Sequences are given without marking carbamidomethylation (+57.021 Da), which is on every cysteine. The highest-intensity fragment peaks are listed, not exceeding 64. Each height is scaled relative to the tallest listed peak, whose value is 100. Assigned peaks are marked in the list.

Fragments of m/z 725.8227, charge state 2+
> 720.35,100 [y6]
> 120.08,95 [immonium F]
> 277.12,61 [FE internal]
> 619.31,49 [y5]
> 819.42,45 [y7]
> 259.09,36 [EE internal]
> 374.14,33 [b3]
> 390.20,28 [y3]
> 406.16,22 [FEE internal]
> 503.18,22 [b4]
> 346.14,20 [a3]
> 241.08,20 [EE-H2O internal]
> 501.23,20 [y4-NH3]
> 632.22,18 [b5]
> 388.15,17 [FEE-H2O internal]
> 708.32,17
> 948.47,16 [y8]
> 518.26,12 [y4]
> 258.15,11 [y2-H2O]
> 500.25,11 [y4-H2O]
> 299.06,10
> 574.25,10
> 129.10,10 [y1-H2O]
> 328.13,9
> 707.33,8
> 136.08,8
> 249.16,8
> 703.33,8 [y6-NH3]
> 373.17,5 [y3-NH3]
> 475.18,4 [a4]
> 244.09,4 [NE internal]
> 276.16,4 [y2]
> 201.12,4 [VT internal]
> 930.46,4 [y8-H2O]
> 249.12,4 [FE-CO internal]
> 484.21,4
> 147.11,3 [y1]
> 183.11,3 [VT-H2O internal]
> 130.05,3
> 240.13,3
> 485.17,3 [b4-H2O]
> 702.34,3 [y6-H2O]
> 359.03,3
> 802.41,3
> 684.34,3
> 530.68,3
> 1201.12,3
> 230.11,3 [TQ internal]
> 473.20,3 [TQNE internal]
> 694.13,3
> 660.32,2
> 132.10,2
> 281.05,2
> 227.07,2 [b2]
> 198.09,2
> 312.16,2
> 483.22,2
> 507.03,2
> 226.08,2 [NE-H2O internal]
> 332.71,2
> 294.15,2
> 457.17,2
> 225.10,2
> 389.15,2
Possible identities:
#1 (-17.03)-QDFEEVTTQNEK, 99%
Modifications: cyclisation to pyroglutamate on the N-terminus | Theoretical neutral mass: 1449.6260 Da | Precursor error: +3.4 ppm | Cleavages seen: 10 of 11 | Protein's organism: Homo sapiens | Measured neutral mass: 1449.631 Da | Order not shown by the fragments: Q1-D2

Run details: Origin (species): Homo sapiens. The proteins underwent trypsin digestion. These are HCD spectra.